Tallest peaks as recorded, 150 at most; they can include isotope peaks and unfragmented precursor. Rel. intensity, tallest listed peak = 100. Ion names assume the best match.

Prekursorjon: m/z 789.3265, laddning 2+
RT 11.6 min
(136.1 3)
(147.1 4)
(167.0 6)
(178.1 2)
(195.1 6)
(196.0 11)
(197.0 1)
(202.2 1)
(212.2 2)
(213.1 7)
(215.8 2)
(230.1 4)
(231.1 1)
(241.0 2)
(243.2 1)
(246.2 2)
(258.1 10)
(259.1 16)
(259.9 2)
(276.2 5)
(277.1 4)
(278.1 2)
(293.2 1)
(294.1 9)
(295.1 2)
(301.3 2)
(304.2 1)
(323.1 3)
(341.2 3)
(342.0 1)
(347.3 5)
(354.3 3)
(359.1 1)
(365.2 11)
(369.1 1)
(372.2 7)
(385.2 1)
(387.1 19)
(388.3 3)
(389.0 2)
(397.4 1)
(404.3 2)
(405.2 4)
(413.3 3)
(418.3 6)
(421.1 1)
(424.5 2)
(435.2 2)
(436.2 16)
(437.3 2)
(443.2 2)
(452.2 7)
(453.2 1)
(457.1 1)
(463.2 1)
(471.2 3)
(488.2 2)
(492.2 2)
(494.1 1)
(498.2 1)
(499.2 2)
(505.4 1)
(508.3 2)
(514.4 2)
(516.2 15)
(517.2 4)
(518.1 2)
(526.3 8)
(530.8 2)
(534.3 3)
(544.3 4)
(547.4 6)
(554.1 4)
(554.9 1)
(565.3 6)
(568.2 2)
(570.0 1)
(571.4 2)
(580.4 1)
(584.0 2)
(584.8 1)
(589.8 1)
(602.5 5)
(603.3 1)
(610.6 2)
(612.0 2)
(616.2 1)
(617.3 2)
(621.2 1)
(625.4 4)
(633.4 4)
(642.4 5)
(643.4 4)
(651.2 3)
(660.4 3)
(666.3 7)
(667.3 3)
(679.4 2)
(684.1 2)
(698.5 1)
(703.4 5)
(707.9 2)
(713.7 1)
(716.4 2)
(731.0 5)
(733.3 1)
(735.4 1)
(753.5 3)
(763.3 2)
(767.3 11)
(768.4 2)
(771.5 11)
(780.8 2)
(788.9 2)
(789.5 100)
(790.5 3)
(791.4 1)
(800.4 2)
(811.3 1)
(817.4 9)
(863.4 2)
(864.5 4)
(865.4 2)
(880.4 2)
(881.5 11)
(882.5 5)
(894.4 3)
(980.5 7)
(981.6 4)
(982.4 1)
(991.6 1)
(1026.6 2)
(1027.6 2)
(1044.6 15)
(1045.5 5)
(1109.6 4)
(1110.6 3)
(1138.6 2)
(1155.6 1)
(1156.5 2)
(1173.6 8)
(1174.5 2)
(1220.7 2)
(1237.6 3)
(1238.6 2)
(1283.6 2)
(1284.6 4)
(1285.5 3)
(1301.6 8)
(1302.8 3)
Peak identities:
136.1 imm(Y)
147.1 y1
259.1 b2-H2O
276.2 y2-H2O
294.1 y2
347.3 y3-H2O
365.2 y3
387.1 b3-H2O
405.2 b3
418.3 y4-H2O
436.2 y4
437.3 y4 13C
516.2 b4-H2O
534.3 b4
565.3 y5
666.3 y6
667.3 y6 13C
767.3 y7
768.4 y7 13C
811.3 b6
881.5 y8
882.5 y8 13C
894.4 b7-H2O
1044.6 y9
1045.5 y9 13C
1155.6 y10-H2O
1173.6 y10
1174.5 y10 13C
1301.6 y11
1302.8 y11 13C
Best hit: EM[+15.9949]QEYNTTEAAM[+15.9949]K - 99%
Chemical formula: C63H100N16O27S2; Intensity explained: 33%; Bond coverage: 11 of 12; Protein match: Uncharacterized protein (Ccel_1698, B8I2Q6); Residues: 19-31; Observed mass: 1576.638 Da

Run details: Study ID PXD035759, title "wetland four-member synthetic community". A four-species synthetic wetland community (cellulolytic fermenter, sulfate reducer, hydrogenotrophic and acetoclastic methanogens) was grown on cellulose for 7 days, with or without daily sulfate addition, to study cross-feeding and the response to sulfate intrusion. The sample was digested using trypsin. How were the spectra acquired? On LTQ Orbitrap Elite, using HCD. MS2 resolution: low (0.5 m/z tolerance).